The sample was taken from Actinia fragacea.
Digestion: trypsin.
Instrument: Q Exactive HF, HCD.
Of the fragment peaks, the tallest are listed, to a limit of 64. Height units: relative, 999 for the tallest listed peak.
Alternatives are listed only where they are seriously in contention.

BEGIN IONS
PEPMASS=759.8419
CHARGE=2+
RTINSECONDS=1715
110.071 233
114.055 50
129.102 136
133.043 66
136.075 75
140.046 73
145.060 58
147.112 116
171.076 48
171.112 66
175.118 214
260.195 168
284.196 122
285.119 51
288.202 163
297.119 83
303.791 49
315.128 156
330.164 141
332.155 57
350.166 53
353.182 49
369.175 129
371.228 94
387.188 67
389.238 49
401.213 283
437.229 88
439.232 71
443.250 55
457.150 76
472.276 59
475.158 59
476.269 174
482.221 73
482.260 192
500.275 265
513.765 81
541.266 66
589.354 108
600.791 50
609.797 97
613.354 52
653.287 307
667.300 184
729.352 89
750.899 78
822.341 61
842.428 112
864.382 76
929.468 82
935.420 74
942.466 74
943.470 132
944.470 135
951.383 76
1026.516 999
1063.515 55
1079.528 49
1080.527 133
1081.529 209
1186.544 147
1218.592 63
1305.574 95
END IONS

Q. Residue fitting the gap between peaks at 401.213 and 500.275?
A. Gap: 99.062 | Match: valine (V) | Residue mass: 99.068

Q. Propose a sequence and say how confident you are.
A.
* SGSTC[Carbamidomethyl]PSLNDVPER - very strong

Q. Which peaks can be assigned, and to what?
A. 175.12 -> y1, 401.21 -> y3, 500.28 -> y4, 729.35 -> y6, 842.43 -> y7, 929.47 -> y8, 1026.52 -> y9, 513.77 -> y9^2, 1186.54 -> y10, 145.06 -> b2, 315.13 -> b4-H2O, 475.16 -> b5-H2O, 133.04 -> Imm-C(cam)

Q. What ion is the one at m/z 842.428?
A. The ion at m/z 842.428 is y7, corresponding to the last 7 residues (LNDVPER), charge 1+.

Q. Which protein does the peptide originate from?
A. LOW QUALITY PROTEIN: A disintegrin and metalloproteinase with thrombospondin motifs 16-like (LOC116295498, A0A6P8I2Y0, Actinia tenebrosa), residues 418 to 431.

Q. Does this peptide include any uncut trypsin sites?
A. No missed cleavages.